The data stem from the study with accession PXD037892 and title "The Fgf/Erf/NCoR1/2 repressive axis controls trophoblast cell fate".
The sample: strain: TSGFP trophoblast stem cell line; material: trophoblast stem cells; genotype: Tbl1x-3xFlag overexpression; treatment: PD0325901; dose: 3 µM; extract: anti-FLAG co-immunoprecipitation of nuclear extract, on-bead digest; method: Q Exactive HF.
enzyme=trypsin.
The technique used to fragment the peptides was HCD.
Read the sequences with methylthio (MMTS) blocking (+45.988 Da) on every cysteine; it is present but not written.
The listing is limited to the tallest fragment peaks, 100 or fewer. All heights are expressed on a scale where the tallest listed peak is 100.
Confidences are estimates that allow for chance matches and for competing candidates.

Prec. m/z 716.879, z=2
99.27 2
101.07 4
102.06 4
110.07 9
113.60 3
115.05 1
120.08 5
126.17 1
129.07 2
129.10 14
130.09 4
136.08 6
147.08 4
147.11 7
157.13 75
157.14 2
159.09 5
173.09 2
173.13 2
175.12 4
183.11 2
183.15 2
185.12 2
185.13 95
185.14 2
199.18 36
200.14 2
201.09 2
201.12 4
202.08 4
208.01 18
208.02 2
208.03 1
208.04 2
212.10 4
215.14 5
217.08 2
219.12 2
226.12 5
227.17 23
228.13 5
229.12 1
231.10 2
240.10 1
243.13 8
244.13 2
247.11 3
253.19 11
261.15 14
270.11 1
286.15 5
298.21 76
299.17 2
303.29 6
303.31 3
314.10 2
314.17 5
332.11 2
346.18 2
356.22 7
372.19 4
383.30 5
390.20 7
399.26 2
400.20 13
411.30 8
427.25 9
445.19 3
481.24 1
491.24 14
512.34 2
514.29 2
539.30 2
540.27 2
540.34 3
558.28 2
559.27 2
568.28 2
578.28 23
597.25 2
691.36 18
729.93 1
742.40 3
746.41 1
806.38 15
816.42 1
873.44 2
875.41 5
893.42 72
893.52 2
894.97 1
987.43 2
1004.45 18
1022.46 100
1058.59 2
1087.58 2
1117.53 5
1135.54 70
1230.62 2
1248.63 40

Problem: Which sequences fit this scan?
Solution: AILLESDLSTENK (firm, 99%)

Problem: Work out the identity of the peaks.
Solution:
- 102.06: imm. E
- 129.10: y1-H2O
- 130.09: y1-NH3
- 147.11: y1
- 157.13: a2
- 173.13: internal-LS-CO
- 183.11: internal-LS-H2O
- 185.13: b2
- 199.18: internal-IL-CO
- 201.12: internal-LS
- 215.14: internal-LE-CO
- 217.08: internal-ES
- 227.17: internal-IL
- 229.12: internal-DL
- 231.10: internal-TE
- 243.13: internal-LE
- 244.13: y2-NH3
- 261.15: y2
- 298.21: b3
- 314.10: internal-ESD-H2O
- 332.11: internal-ESD
- 356.22: internal-LLE
- 372.19: y3-H2O
- 383.30: a4
- 390.20: y3
- 411.30: b4
- 445.19: internal-LESD
- 491.24: y4
- 512.34: a5
- 540.34: b5
- 559.27: y10-H2O²⁺
- 568.28: y10²⁺
- 578.28: y5
- 691.36: y6
- 742.40: b7
- 806.38: y7
- 875.41: y8-H2O
- 893.42: y8
- 1004.45: y9-H2O
- 1022.46: y9
- 1117.53: y10-H2O
- 1135.54: y10
- 1230.62: y11-H2O
- 1248.63: y11

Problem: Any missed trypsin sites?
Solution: Missed sites: 0.

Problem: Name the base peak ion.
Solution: m/z 1022.46: y9, the last 9 residues (ESDLSTENK), charge 1+.